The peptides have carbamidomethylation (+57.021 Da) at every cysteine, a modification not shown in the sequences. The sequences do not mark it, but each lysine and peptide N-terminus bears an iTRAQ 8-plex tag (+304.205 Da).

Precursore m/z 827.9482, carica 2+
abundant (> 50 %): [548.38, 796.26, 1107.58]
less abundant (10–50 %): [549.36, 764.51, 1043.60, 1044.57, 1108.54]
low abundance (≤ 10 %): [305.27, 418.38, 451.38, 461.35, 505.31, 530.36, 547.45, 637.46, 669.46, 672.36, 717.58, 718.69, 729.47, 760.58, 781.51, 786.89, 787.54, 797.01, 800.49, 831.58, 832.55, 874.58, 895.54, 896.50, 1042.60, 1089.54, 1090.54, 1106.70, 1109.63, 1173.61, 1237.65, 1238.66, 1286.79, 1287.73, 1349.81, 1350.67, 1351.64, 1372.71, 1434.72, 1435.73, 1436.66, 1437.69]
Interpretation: LSM[Oxidation]ENPDPK (99%)
Formula: C57[13C]14H119N17[15N]2O23S; Matched intensity: 63%; Bonds covered: 5 of 8; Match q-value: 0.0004
Marked peaks:
418.38	b1+
451.38	y1+
530.36	y2-H2O+
548.38	y2+
549.36	y2+ isotope
760.58	y4+
764.51	b4-NH3+
781.51	b4+
895.54	b5+
896.50	b5+ isotope
1089.54	b7-H2O+
1107.58	b7+
1108.54	b7+ isotope
1237.65	y8+
1238.66	y8+ isotope

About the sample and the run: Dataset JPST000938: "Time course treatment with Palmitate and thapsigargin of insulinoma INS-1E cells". Organism of origin: Rattus rattus. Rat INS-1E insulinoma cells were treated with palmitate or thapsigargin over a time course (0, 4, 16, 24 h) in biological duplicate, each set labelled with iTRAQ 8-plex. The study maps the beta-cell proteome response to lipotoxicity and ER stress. Experimental condition: material: INS-1E insulinoma cells; strain: INS-1E. Enzymatic digestion was performed using trypsin. These are CID spectra acquired on LTQ Orbitrap Velos. Fragment m/z values are accurate only to about 0.5.